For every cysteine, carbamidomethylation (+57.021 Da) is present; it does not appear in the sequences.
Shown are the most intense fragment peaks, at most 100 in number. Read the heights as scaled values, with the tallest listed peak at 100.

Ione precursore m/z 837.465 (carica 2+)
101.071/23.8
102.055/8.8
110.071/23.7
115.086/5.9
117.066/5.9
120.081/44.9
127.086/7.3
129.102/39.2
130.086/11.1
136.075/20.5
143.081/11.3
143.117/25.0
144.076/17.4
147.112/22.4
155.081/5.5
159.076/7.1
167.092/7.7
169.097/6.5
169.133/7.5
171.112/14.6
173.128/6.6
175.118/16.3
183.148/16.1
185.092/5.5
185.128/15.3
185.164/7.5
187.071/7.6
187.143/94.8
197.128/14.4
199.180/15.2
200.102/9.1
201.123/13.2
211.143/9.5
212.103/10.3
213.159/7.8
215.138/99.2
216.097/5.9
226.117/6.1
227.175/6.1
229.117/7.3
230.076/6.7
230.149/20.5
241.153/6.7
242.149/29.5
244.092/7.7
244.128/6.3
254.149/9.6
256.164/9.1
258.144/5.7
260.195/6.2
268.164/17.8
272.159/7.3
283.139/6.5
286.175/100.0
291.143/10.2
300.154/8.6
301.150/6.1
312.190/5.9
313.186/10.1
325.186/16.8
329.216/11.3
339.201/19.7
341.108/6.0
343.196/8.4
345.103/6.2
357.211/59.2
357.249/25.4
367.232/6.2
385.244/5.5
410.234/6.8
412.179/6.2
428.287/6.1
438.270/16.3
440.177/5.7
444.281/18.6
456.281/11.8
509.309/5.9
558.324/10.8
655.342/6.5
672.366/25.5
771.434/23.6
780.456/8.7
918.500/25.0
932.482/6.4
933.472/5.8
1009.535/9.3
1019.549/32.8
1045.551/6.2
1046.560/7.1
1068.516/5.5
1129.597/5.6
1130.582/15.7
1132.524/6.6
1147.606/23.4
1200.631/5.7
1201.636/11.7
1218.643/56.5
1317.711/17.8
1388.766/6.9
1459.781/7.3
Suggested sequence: TLAAVAQTFVNNSPLK [high]
Explained intensity: 70%; Backbone bonds with an ion: 14 of 15; Neutral mass: 1672.915 Da; Order not shown by the fragments: T1-L2
Fragment assignments: 101.071 imm. Q | 115.086 AA-CO internal | 120.081 imm. F | 129.102 y1-H2O | 130.086 y1-NH3 | 143.081 AA internal | 143.117 AV-CO internal | 147.112 y1 | 171.112 AV internal | 183.148 PL-CO internal | 185.092 SP internal | 185.128 LA internal | 187.143 a2 | 197.128 b2-H2O | 200.102 AQ internal | 211.143 PL internal | 215.138 b2 | 242.149 AAV internal | 256.164 LAA internal | 260.195 y2 | 268.164 b3-H2O | 283.139 AQT-H2O internal | 286.175 b3 | 301.150 AQT internal | 313.186 AAVA internal | 329.216 a4 | 339.201 b4-H2O | 357.211 b4 | 357.249 y3 | 428.287 a5 | 438.270 b5-H2O | 444.281 y4 | 456.281 b5 | 509.309 b6-H2O | 558.324 y5 | 655.342 y6-NH3 | 672.366 y6 | 771.434 y7 | 918.500 y8 | 1019.549 y9 | 1129.597 y10-H2O | 1130.582 y10-NH3 | 1147.606 y10 | 1200.631 y11-H2O | 1218.643 y11 | 1317.711 y12 | 1459.781 y14

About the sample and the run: The peptides come from proteins digested with trypsin. Peptides were fragmented with HCD and the spectra were recorded on Q Exactive HF.